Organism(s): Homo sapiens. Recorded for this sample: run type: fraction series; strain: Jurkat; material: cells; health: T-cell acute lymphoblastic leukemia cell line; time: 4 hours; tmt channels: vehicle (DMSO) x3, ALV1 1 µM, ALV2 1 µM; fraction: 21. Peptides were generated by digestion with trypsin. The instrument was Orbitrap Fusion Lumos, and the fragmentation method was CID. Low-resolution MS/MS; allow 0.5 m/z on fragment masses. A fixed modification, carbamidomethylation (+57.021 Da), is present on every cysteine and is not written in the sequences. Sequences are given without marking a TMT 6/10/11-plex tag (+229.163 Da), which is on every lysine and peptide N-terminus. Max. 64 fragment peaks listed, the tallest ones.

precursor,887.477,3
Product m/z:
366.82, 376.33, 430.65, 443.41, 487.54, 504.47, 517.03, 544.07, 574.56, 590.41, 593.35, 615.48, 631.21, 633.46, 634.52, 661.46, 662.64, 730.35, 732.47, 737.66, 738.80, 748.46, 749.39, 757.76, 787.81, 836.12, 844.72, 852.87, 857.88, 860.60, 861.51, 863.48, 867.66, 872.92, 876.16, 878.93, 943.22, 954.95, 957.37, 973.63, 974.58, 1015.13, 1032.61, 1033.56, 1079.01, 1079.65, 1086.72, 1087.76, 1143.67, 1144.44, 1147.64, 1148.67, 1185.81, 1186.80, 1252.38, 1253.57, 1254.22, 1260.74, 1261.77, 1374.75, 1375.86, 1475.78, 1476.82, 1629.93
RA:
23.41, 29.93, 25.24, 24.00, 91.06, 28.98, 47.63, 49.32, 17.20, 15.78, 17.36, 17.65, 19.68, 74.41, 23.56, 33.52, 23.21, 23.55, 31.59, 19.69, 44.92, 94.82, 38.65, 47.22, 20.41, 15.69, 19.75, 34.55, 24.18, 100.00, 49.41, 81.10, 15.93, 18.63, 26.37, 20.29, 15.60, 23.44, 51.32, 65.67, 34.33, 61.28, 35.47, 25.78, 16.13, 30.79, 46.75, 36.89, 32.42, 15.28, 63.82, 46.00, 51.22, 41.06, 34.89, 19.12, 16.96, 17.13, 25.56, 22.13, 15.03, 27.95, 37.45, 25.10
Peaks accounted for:
366.82  b5²⁺
376.33  y1
443.41  y5²⁺
504.47  y2
517.03  y6²⁺
574.56  y7²⁺
590.41  b3
593.35  b9²⁺
615.48  y3-H2O
633.46  y3
634.52  y3+i
661.46  b4
732.47  b5
738.80  y10²⁺
748.46  y4
749.39  y4+i
757.76  b12²⁺
787.81  y11²⁺
844.72  y12²⁺
860.60  b6
861.51  b6+i
957.37  b15²⁺
973.63  b7
974.58  b7+i
1032.61  y6
1033.56  y6+i
1079.01  b17²⁺
1086.72  b8
1087.76  b8+i
1147.64  y7
1148.67  y7+i
1185.81  b9
1186.80  b9+i
1260.74  y8
1374.75  y9
1375.86  y9+i
1475.78  y10
Candidates, best first: {"SICAAQILVTNLDFHDEQK": 0.99}
Mods: only the fixed ones
Chemical formula: C111[13C]8H192N28[15N]2O36S
Monoisotopic mass: 2659.4045 Da
Backbone bonds with an ion: 16 of 18
Measured neutral mass: 2659.409 Da
Specificity: one end was not made by the enzyme